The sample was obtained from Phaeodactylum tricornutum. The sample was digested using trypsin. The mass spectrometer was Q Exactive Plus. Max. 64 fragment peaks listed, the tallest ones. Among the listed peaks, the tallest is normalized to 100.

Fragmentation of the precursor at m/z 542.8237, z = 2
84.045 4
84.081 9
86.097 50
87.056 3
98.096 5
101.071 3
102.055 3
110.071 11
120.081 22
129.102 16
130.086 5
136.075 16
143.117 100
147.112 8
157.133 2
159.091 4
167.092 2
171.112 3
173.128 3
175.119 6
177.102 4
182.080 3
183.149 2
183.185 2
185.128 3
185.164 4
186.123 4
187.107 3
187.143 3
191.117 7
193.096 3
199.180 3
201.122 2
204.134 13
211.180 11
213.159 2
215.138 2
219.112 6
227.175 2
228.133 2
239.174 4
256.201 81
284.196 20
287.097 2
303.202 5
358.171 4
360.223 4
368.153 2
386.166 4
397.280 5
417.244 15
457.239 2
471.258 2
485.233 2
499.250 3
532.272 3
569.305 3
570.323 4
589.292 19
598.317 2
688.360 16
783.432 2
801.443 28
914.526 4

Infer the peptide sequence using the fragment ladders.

Charge 2+ and m/z 542.8237 put the neutral mass of the precursor at 1083.633 Da.

The y series is read from the C-terminus and starts from water plus a proton (19.018):
y1 147.112: +128.094 = K
y2 204.134: +57.022 = G
y3 303.202: +99.068 = V
y4 360.223: +57.021 = G
y5 417.244: +57.021 = G
y6 532.272: +115.028 = D
y7 589.292: +57.020 = G
y8 688.360: +99.068 = V
y9 801.443: +113.083 = L/I
y10 914.526: +113.083 = L/I
Step from the final y ion to the whole peptide (MH+): 170.11 = L/I with the terminal +57.02

b ladder, starting at 1.007 for a proton, read from the N-terminus:
b1 171.112: +170.105 = L/I with the terminal +57.02
b2 284.196: +113.084 = L/I
b3 397.280: +113.084 = L/I

The peptide comes out as (cam)-LILVGDGGVGK, calculated mass 1083.629 Da. These steps cannot tell L from I.

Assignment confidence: fairly high, 85%
Fragment assignments:
mz,ion
147.112,y1 +K
204.134,y2 +G
303.202,y3 +V
360.223,y4 +G
417.244,y5 +G
532.272,y6 +D
589.292,y7 +G
688.360,y8 +V
801.443,y9 +L
914.526,y10 +I
171.112,b1 +(cam)-L
284.196,b2 +I
397.280,b3 +L
129.102,y1-H2O
130.086,y1-NH3
186.123,y2-H2O
187.107,y2-NH3
783.432,y9-H2O
143.117,a1
256.201,a2
185.164,int. LV-CO
199.180,int. IL-CO
213.159,int. LV
227.175,int. IL
287.097,int. GDGG
84.081,imm K-NH3
86.097,imm L/I